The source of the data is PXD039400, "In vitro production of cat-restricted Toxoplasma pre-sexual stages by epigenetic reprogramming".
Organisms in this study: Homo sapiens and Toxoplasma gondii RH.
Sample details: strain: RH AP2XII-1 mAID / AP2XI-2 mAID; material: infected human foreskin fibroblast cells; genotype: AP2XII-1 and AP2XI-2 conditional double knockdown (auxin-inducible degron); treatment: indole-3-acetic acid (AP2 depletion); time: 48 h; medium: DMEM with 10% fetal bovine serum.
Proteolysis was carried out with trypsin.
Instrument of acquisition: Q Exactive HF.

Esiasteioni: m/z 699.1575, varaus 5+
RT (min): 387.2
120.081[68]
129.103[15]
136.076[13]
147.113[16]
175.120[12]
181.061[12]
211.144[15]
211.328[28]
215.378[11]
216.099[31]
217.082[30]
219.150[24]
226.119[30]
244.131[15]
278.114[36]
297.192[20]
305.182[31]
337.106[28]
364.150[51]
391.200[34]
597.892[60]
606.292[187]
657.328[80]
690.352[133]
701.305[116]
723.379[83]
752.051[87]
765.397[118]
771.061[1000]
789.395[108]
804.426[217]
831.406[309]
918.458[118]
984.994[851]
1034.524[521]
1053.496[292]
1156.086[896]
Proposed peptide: SQYNLISEFVGSVVGHIHTLEKDNYENISAK
Probability: 90%
Formula: C155H239N41O51 | Calculated mass: 3490.7369 Da | Precursor error: +4.1 ppm | Share of listed intensity explained: 81% | Bonds covered: 11 of 30 | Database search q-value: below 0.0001 | Protein: Vacuolar protein sorting-associated protein 35 (BN1205_102760, B6KFQ5) | Protein's organism: Toxoplasma gondii
Ion assignments: 120.081 [F immonium], 129.103 [y1-H2O], 136.076 [Y immonium], 147.113 [y1], 216.099 [b2], 217.082 [int(SE)], 244.131 [int(KD)], 278.114 [int(YN)], 305.182 [y3], 364.150 [int(SEF)], 391.200 [int(YNL)], 606.292 [b5], 690.352 [b19 3+], 752.051 [y20 3+], 771.061 [b21 3+], 831.406 [y14 2+], 984.994 [y17 2+], 1034.524 [y18 2+], 1053.496 [y9], 1156.086 [b21 2+]